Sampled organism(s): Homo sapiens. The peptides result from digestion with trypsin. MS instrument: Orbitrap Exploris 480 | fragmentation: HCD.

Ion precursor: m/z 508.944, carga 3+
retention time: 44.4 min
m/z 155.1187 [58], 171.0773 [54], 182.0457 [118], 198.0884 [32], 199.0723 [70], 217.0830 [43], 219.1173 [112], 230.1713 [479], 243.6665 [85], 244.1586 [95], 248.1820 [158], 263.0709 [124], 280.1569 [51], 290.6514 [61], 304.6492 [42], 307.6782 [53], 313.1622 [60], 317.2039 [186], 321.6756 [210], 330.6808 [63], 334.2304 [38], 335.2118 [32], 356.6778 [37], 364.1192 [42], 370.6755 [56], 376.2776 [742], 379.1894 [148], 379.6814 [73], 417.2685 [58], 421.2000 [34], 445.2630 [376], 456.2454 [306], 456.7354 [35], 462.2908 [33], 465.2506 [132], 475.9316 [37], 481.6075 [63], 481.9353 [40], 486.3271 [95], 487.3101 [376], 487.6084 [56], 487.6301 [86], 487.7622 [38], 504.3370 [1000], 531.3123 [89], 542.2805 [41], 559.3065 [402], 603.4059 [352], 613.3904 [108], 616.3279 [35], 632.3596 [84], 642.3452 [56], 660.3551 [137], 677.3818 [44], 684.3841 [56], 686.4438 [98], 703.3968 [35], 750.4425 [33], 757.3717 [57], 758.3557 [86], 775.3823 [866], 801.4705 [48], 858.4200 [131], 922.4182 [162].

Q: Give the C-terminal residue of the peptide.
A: Lysine (K).

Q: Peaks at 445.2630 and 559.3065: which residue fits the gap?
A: Observed 114.0435, residue mass 114.0429, matched to asparagine (N).

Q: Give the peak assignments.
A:
- 376.28: y1
- 504.34: y2
- 603.41: y3
- 750.44: y4
- 317.20: b1
- 445.26: b2
- 559.31: b3
- 660.36: b4
- 775.38: b5
- 922.42: b6
- 486.33: y2-H2O
- 487.31: y2-NH3
- 244.16: y2-NH3++
- 686.44: y4-CH4SO
- 801.47: y5-CH4SO
- 542.28: b3-NH3
- 642.35: b4-H2O
- 757.37: b5-H2O
- 758.36: b5-NH3
- 858.42: b6-CH4SO
- 417.27: a2
- 531.31: a3
- 632.36: a4
- 487.61: precursor-CH4SO+++
- 199.07: internal TD-H2O
- 217.08: internal TD
- 263.07: internal DM[+15.9949]
- 364.12: internal TDM[+15.9949]
- 230.17: cleaved tag

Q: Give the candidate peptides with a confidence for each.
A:
1. [+229.1629]-SQNTDM[+15.9949]VQK[+229.1629] | 0.99

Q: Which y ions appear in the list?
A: y1, y2, y3 and y4.

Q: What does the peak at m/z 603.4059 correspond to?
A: The ion at m/z 603.4059 is y3, corresponding to the last 3 residues (VQK), charge 1+.

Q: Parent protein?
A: Clathrin interactor 1 (CLINT1, Q14677), residues 459 to 467.